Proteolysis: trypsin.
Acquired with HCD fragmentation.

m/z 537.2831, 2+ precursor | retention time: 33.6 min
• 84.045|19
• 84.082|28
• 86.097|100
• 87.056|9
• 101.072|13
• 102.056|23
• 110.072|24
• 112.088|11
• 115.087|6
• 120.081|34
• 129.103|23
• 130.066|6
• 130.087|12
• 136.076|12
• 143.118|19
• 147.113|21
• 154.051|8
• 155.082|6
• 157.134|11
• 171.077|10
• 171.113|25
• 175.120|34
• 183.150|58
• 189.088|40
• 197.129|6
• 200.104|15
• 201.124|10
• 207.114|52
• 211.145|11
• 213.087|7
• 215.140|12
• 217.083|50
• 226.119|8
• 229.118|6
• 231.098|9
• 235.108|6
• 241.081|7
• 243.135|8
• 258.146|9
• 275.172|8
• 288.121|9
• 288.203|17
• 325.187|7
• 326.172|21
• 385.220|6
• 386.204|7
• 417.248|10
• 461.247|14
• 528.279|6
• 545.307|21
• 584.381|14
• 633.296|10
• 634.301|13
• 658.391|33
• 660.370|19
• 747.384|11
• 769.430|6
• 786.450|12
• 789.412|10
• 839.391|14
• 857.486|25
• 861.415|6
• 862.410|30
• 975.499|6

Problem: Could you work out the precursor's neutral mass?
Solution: 1072.552 Da, where the mass equals 2 times (m/z − 1.00728).

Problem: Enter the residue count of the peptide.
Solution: 9 residues.

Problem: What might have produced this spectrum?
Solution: SEAQLQEIR (confidence 99%)

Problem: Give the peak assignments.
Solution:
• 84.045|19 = E-H2O immonium
• 84.082|28 = unknown
• 86.097|100 = L/I immonium
• 87.056|9 = unknown
• 101.072|13 = Q immonium
• 102.056|23 = E immonium
• 110.072|24 = unknown
• 112.088|11 = R-NH3 immonium
• 115.087|6 = unknown
• 120.081|34 = unknown
• 129.103|23 = unknown
• 130.066|6 = unknown
• 130.087|12 = unknown
• 136.076|12 = unknown
• 143.118|19 = unknown
• 147.113|21 = unknown
• 154.051|8 = unknown
• 155.082|6 = unknown
• 157.134|11 = unknown
• 171.077|10 = unknown
• 171.113|25 = unknown
• 175.120|34 = y1
• 183.150|58 = unknown
• 189.088|40 = a2
• 197.129|6 = unknown
• 200.104|15 = unknown
• 201.124|10 = unknown
• 207.114|52 = unknown
• 211.145|11 = unknown
• 213.087|7 = unknown
• 215.140|12 = unknown
• 217.083|50 = b2
• 226.119|8 = unknown
• 229.118|6 = unknown
• 231.098|9 = unknown
• 235.108|6 = unknown
• 241.081|7 = unknown
• 243.135|8 = unknown
• 258.146|9 = unknown
• 275.172|8 = unknown
• 288.121|9 = b3
• 288.203|17 = y2
• 325.187|7 = unknown
• 326.172|21 = unknown
• 385.220|6 = y6-NH3++
• 386.204|7 = unknown
• 417.248|10 = y3
• 461.247|14 = unknown
• 528.279|6 = p-H2O++
• 545.307|21 = y4
• 584.381|14 = unknown
• 633.296|10 = unknown
• 634.301|13 = unknown
• 658.391|33 = y5
• 660.370|19 = unknown
• 747.384|11 = unknown
• 769.430|6 = y6-NH3
• 786.450|12 = y6
• 789.412|10 = unknown
• 839.391|14 = unknown
• 857.486|25 = y7
• 861.415|6 = unknown
• 862.410|30 = unknown
• 975.499|6 = unknown

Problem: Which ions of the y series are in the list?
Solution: y1, y2, y3, y4, y5, y6 and y7.

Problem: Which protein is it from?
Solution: Nuclear pore complex protein Nup214 (NUP214, P35658), residues 807 to 815.

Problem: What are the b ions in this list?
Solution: b2 and b3.